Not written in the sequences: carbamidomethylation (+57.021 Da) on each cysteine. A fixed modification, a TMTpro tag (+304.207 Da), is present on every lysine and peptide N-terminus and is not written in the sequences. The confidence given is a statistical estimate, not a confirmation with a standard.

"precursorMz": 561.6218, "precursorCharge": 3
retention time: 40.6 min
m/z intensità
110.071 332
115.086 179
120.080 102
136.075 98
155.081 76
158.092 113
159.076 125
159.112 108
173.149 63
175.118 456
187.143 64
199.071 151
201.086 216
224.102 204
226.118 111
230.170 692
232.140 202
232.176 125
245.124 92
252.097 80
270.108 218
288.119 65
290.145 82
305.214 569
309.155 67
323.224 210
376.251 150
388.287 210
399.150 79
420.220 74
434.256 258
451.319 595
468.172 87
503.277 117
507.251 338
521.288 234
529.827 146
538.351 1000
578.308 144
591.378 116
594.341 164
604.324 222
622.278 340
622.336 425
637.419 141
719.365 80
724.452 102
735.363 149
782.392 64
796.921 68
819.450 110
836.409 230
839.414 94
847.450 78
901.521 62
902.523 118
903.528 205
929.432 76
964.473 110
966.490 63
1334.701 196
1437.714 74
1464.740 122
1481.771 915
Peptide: ESTPQTLDSSASR
Estimated probability: 0.99
Calculated mass: 1681.8443 Da | Error: -0.5 ppm | Bonds covered: 10 of 12 | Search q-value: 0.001 | Source protein: Proliferation marker protein Ki-67 (Mki67, E9PVX6) | Position in protein: 1764-1776 | Taxon: Mus musculus | Observed mass: 1681.844 Da
Peak identities:
m/z 158.092: y1-NH3
m/z 175.118: y1
m/z 245.124: y2-NH3
m/z 305.214: tag ion
m/z 420.220: y4
m/z 434.256: b1
m/z 503.277: b2-H2O
m/z 507.251: y5
m/z 521.288: b2
m/z 594.341: a3
m/z 604.324: b3-H2O
m/z 622.278: y6
m/z 622.336: b3
m/z 735.363: y7
m/z 819.450: a5
m/z 836.409: y8
m/z 847.450: b5
m/z 964.473: y9

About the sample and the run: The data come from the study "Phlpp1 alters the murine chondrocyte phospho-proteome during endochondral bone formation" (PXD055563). The biological source of the sample is Mus musculus. The sample: material: chondrocytes; extract: total protein (unenriched); fraction: 11. The digestion used trypsin. The experiment used Orbitrap Fusion Lumos as its mass spectrometer.